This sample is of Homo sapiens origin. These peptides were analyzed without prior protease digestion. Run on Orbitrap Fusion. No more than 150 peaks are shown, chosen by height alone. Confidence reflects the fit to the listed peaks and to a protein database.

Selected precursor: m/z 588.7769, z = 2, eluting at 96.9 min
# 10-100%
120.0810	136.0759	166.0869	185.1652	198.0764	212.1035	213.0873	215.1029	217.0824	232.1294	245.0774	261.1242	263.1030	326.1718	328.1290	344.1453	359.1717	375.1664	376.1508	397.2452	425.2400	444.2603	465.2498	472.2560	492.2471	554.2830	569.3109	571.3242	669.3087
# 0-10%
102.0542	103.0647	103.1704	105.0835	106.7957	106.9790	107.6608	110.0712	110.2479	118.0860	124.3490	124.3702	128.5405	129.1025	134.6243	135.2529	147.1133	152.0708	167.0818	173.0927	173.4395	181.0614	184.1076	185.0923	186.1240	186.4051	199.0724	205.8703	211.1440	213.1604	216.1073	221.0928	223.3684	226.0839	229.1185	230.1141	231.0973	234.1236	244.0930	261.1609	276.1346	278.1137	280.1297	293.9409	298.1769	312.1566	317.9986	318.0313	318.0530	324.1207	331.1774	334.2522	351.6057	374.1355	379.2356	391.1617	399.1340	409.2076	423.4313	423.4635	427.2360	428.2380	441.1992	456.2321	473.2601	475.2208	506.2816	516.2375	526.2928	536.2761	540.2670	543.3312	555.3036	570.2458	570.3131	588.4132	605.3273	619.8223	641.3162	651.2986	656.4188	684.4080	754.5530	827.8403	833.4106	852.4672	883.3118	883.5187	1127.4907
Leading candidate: DEVPDLVENF
Chance of being right: 0.85
Runners-up: DEVPLDVENF (0.10)
Chemical formula: C52H77N11O20; Monoisotopic mass: 1175.5346 Da; Share of listed intensity explained: 37%; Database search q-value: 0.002; Protein: Transcription factor BTF3 (BTF3, P20290); Location: 188-197; Organism: Homo sapiens; Observed mass: 1175.539 Da
Interpreted peaks (best match): [(245.0774, "b2"), (326.1718, "EVP internal"), (217.0824, "a2"), (120.0810, "immonium F"), (425.2400, "VPDL internal"), (669.3087, "b6"), (554.2830, "PDLVE internal"), (166.0869, "y1"), (344.1453, "b3"), (263.1030, "y2-17"), (280.1297, "y2"), (833.4106, "y7"), (102.0542, "immonium E"), (651.2986, "b6-18"), (312.1566, "VPD internal"), (641.3162, "a6"), (441.1992, "b4"), (391.1617, "y3-18")]